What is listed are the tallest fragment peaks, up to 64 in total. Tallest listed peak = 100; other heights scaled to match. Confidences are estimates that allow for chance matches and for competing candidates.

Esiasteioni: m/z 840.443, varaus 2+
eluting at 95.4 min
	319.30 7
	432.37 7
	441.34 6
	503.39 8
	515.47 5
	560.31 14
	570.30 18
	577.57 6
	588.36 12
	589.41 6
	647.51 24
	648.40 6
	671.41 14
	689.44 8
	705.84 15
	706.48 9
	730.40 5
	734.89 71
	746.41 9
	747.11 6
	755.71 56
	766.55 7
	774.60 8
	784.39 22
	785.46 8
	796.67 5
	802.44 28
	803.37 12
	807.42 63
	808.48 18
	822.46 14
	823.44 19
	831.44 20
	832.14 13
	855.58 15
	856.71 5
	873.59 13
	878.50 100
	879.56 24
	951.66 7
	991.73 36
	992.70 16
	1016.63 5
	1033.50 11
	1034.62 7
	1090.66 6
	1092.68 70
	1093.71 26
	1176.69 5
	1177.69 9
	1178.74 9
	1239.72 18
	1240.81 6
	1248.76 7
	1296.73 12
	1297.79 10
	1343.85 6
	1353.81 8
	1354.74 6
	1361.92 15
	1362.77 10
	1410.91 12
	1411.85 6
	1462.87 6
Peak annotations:
319.30,y3 +TAK
432.37,y4 +L
503.39,y5 +A
647.51,y7 +GS
807.42,y8 +C[+57.0215]
878.50,y9 +A
991.73,y10 +L
1092.68,y11 +T
1239.72,y12 +F
1296.73,y13 +G
1353.81,y14 +G
1410.91,y15 +G
755.71,y16^2 +V
441.34,b6
588.36,b7 +F
689.44,b8 +T
802.44,b9 +L
873.59,b10 +A
1033.50,b11 +C[+57.0215]
1090.66,b12 +G
1177.69,b13 +S
1248.76,b14 +A
1361.92,b15 +L
1462.87,b16 +T
570.30,b7-H2O
671.41,b8-H2O
855.58,b10-H2O
1016.63,b11-NH3
1343.85,b15-H2O
774.60,a9
831.44,prec-H2O^2
589.41,b7 isotope
648.40,y7 isotope
803.37,b9 isotope
808.48,y8 isotope
856.71,b10-H2O isotope
879.56,y9 isotope
992.70,y10 isotope
1034.62,b11 isotope
1093.71,y11 isotope
1178.74,b13 isotope
1240.81,y12 isotope
1297.79,y13 isotope
1354.74,y14 isotope
1362.77,b15 isotope
1411.85,y15 isotope
Best hit: GIVGGGFTLAC[+57.0215]GSALTAK
Estimated confidence: 0.99
Modified residues: carbamidomethylation on C11; Intensity explained: 77%; Cleavages seen: 15 of 17; Protein match: Acetoin:2,6-dichlorophenolindophenol oxidoreductase subunit alpha (acoA, O31404); Residues: 122-139; Taxon: Bacillus subtilis; Order not fixed by the main ion series: G1-I2, A17-K18

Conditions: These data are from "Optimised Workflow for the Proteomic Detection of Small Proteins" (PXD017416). The sample was prepared from Bacillus subtilis subsp. subtilis str. 168. Sample details: strain: 168 trp+; material: cells; extract: trypsin digest; method: LTQ Orbitrap Elite, CID. Peptides were produced with trypsin as the protease. Fragmentation used: CID. The fragment scans are low resolution (about ±0.5 m/z).